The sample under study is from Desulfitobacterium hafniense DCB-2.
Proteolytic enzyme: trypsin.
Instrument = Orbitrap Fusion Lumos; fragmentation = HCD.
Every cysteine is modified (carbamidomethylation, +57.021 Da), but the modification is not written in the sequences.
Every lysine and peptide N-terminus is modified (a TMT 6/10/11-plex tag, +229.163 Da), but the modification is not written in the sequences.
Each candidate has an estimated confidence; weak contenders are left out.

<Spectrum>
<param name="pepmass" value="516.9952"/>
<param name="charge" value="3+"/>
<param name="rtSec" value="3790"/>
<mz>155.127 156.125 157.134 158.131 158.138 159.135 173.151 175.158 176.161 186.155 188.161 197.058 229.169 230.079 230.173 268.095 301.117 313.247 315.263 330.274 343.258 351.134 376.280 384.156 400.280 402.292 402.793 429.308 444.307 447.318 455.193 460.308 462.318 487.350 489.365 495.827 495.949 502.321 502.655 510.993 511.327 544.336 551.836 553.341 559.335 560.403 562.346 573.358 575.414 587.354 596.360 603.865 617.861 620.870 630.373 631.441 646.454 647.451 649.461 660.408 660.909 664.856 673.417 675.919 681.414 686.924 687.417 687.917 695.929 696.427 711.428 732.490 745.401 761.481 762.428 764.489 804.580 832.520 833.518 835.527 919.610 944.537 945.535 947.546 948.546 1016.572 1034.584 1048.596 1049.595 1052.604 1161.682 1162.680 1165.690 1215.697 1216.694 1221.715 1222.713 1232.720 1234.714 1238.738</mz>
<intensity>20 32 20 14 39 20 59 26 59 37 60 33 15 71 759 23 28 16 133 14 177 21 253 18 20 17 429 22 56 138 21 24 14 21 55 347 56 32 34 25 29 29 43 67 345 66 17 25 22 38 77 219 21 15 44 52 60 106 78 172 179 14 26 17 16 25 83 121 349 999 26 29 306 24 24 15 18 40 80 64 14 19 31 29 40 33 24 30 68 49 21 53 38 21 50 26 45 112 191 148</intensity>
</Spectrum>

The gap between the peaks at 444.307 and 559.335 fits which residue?
Here the gap is 115.028, a match for aspartate (D) with its residue mass of 115.027.

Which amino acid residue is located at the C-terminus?
K, that is, lysine.

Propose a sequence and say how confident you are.
LTDADKAK - 99%

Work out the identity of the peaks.
y1 376.280
y2 447.318
y3 804.580
y3^2+ 402.793
y4 919.610
y4^2+ 460.308
y5^2+ 495.827
y6^2+ 553.341
y7^2+ 603.865
b1 343.258
b2 444.307
b3 559.335
b4 630.373
b5 745.401
b6^2+ 551.836
b7^2+ 587.354
y2-H2O 429.308
y6-H2O^2+ 544.336
a1 315.263
parent-H2O^3+ 510.993
cleaved tag 230.173
parent-H2O^3+ iso1 511.327

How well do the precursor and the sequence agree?
m/z (calc) = 516.9903; error = +9.4 ppm.